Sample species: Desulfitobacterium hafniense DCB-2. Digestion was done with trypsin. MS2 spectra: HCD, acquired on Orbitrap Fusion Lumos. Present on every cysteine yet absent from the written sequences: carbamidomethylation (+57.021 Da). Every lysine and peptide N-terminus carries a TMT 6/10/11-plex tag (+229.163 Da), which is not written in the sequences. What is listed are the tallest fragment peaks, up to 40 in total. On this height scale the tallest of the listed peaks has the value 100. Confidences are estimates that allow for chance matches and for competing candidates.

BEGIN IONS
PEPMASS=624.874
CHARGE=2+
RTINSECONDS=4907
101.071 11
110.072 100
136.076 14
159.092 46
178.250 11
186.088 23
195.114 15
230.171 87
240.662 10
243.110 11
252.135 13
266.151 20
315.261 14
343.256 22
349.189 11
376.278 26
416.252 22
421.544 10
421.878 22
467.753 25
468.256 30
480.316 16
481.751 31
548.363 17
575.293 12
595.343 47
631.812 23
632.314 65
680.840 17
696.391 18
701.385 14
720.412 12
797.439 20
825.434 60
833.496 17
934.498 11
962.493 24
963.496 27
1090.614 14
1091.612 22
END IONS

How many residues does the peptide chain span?
Residues: 7.

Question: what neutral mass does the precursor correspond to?
M = (m/z − 1.00728) × 2 = 1247.733 Da.

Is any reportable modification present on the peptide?
The answer is no.

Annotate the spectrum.
376.278: y1 | 548.363: y3 | 720.412: y5 | 833.496: y6 | 416.252: b1 | 701.385: b4 | 159.092: imm. W | 230.171: intact tag

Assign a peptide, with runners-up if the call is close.
* WLGDTAK (0.95)

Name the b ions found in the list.
b1 and b4.

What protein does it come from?
GCN5-related N-acetyltransferase (Dhaf_3245, B8G1L1), residues 63 to 69.

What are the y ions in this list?
y1, y3, y5 and y6.

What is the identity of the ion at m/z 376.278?
Peak m/z 376.278 -> y1: the last residue (K), charge 1+.